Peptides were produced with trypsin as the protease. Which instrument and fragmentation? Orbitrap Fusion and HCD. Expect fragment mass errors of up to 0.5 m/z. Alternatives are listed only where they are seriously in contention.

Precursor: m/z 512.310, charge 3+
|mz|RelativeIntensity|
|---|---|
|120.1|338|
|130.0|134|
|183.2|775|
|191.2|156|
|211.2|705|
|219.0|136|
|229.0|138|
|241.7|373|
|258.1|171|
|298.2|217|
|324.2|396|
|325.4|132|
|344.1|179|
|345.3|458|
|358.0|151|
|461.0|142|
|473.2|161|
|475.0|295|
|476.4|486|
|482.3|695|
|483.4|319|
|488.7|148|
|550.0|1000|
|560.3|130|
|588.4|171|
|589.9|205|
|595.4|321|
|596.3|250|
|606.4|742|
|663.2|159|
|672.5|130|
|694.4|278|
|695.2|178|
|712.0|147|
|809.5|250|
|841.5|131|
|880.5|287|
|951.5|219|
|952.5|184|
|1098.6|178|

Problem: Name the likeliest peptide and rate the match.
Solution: IPLLFAADVIHGLR
Confidence: 99%
Next best: -

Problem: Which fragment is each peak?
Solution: 550.0: y10(2+) | 183.2: a2 | 606.4: y11(2+) | 211.2: b2 | 482.3: y4 | 476.4: y9(2+) | 345.3: y3 | 324.2: b3 | 241.7: y4(2+) | 120.1: imm. F | 595.4: y5 | 475.0: y13(3+) | 880.5: y8 | 694.4: y6 | 809.5: y7 | 951.5: y9 | 298.2: y5(2+) | 1098.6: y10 | 663.2: y12(2+) | 841.5: b8

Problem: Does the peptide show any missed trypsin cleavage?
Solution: Count: 0.

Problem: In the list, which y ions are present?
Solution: y3, y4, y5, y6, y7, y8, y9, y10, y11, y12 and y13.